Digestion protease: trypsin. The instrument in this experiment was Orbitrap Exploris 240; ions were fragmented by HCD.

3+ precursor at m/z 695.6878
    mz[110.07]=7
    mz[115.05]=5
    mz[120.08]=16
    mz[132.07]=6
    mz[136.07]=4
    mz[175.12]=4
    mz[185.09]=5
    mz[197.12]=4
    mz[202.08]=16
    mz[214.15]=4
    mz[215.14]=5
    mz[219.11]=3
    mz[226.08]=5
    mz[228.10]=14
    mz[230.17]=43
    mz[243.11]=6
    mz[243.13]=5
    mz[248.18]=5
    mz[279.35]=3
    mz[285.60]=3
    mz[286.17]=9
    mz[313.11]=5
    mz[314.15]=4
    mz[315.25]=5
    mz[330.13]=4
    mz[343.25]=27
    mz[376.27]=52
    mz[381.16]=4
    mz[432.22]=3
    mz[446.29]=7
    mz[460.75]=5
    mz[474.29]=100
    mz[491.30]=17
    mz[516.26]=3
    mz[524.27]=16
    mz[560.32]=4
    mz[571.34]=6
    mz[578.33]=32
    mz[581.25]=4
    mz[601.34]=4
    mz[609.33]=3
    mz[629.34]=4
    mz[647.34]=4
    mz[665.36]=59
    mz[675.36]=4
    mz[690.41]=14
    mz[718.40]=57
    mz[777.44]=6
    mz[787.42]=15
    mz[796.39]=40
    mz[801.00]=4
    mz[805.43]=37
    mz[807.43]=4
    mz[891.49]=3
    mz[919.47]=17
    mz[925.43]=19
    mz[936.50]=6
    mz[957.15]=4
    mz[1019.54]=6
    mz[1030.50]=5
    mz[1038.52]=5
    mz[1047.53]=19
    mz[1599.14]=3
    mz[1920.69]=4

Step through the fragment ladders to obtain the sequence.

Precursor neutral mass is 2084.042 Da (m/z 695.6878, charge state 3+).

y fragments, read from the C-terminus, starting with one water and one proton (19.018):
y1 376.27: +357.25 = K(+229.16)
y2 491.30: +115.03 = D
y3 578.33: +87.03 = S
y4 665.36: +87.03 = S
y5 796.39: +131.03 = M
y6 925.43: +129.04 = E
y7 1038.52: +113.09 = L/I
Difference between MH+ and the last y ion: 1046.53 = an unassigned stretch

b series read N-terminus first; origin at a proton (1.007):
b1 343.25: +342.24 = L/I with the terminal +229.16
b2 474.29: +131.04 = M
b3 571.34: +97.05 = P
b4 718.40: +147.06 = F
b5 805.43: +87.03 = S
b6 919.47: +114.04 = N
b7 1047.53: +128.06 = Q

Sequence matched: [TMT6plex]-LMPFSNQLEMSSDK[TMT6plex] (theoretical mass 2084.069 Da). The ladders do not distinguish L from I.

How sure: 99%
Fragment assignments: imm(F) = 120.08, int SN = 202.08, int LE-CO = 215.14, intact tag = 230.17, int NQ = 243.11, int LE = 243.13, a1 = 315.25, int SNQ = 330.13, b1 = 343.25, y1 = 376.27, a2 = 446.29, b2 = 474.29, y2 = 491.30, y3-H2O = 560.32, b3 = 571.34, y3 = 578.33, y4-H2O = 647.34, y4 = 665.36, a4 = 690.41, b4 = 718.40, a5 = 777.44, b5-H2O = 787.42, y5 = 796.39, b5 = 805.43, a6 = 891.49, b6 = 919.47, y6 = 925.43, a7 = 1019.54, b7-NH3 = 1030.50, y7 = 1038.52, b7 = 1047.53